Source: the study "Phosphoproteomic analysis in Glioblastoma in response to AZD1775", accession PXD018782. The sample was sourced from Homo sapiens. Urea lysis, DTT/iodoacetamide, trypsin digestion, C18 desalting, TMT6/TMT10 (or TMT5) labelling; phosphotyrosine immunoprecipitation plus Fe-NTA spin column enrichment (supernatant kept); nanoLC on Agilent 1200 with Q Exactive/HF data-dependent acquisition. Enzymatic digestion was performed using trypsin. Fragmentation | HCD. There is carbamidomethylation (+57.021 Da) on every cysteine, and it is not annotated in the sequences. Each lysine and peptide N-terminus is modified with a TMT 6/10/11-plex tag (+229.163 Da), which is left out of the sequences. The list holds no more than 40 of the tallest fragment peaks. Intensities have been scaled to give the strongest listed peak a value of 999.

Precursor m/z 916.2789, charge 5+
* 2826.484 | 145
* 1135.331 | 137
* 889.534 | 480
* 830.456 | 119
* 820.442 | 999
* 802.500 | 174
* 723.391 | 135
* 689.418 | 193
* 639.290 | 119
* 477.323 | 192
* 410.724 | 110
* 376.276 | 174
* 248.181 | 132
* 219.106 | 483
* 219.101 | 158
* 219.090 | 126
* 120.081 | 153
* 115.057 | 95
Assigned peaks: 376.276 -> y(1); 477.323 -> y(2); 723.391 -> y(4); 820.442 -> y(5); 410.724 -> y(5)(2+); 689.418 -> b(5); 802.500 -> b(6); 889.534 -> b(7); 120.081 -> imm(F)
Likeliest peptide: VFVGGLSPDTSEEQIKEYFGAFGEIENIELPMDTK (0.60); or none of these (0.40)
Measured neutral mass: 4576.358 Da